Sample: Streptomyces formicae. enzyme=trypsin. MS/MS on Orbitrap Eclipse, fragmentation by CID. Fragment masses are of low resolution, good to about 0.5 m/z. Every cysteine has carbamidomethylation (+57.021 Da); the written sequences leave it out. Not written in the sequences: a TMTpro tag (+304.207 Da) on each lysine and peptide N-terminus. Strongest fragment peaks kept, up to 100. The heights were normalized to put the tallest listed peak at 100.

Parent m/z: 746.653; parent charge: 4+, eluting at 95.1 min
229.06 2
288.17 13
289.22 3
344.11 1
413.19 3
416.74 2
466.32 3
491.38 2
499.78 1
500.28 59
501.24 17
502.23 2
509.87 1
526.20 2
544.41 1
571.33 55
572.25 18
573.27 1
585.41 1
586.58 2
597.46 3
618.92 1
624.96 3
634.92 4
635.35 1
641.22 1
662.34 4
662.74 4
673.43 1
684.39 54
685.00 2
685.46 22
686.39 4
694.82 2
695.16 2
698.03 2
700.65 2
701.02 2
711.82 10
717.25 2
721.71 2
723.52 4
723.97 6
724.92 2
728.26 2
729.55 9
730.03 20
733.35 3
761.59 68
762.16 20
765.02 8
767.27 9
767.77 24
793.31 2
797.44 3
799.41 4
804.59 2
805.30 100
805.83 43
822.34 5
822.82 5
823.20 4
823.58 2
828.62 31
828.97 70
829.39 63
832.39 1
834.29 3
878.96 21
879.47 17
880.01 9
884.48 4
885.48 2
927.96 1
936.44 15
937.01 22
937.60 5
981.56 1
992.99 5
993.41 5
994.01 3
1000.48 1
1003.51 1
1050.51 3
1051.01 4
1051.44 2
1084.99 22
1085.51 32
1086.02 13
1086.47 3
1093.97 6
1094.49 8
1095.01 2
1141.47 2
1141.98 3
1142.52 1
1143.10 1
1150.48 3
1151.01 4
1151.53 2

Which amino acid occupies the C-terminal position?
Arginine [R].

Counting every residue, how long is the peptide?
25 residues long.

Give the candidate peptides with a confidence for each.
{"LDTVVVSSQHASDIDLDSLLAPDIR": 0.99}

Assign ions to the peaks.
288.17,y2
500.28,y4
501.24,y4 M+1
571.33,y5
572.25,y5 M+1
684.39,y6
733.35,b4
765.02,b12^2
797.44,y7
822.34,b13^2
878.96,b14^2
884.48,y8
885.48,y8 M+1
936.44,b15^2
992.99,b16^2
1050.51,b17^2
1084.99,b18-18^2
1093.97,b18^2

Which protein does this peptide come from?
S-adenosylmethionine synthase (metK, A0ABY3WMX8), residues 196 to 220.

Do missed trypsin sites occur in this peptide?
No missed sites.

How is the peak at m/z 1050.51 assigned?
The peak at m/z 1050.51 is assigned to b17^2, which represents the first 17 residues (LDTVVVSSQHASDIDLD), charge 2+.